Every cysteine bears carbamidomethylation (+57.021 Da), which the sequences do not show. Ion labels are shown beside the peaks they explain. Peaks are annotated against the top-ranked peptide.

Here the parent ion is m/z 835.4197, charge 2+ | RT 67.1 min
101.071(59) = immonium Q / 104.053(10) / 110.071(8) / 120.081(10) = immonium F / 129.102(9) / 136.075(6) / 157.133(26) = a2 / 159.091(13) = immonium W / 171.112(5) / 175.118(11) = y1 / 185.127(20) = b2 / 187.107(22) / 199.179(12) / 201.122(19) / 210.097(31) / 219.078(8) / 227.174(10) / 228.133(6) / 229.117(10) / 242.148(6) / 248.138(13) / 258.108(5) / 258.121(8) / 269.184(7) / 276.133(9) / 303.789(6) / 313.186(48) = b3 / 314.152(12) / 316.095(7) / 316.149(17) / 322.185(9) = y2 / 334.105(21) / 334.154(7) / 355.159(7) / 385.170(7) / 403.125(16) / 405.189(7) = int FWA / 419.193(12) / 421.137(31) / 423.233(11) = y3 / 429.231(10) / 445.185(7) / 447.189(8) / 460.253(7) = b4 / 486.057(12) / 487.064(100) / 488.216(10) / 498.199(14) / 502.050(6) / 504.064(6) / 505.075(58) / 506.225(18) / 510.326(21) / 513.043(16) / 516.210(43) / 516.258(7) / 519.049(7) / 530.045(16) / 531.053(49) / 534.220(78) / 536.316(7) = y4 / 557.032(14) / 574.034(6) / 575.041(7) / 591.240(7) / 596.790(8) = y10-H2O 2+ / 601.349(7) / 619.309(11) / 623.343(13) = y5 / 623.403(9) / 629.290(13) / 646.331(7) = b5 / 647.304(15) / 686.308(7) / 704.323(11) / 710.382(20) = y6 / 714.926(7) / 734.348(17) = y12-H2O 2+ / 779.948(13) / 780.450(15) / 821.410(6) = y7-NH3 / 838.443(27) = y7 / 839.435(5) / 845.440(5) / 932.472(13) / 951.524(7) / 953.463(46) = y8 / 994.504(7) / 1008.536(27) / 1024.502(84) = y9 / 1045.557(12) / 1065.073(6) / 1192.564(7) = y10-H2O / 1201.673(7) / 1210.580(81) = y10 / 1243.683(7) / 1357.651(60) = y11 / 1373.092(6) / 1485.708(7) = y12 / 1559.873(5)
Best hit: ALQFWADQSSLTFR
Assignment confidence: confident, 99%
Calculated monoisotopic mass: 1668.8260 Da
Intensity explained: 36%
Backbone bonds with an ion: 12 of 13
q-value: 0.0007

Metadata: The sample comes from Actinia fragacea. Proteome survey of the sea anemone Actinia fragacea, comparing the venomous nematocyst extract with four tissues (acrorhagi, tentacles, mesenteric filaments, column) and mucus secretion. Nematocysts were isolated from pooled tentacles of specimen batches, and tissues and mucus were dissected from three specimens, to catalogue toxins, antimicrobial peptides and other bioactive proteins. Proteolysis was carried out with trypsin. The peptide ions were fragmented by HCD; the mass spectrometer was Q Exactive HF.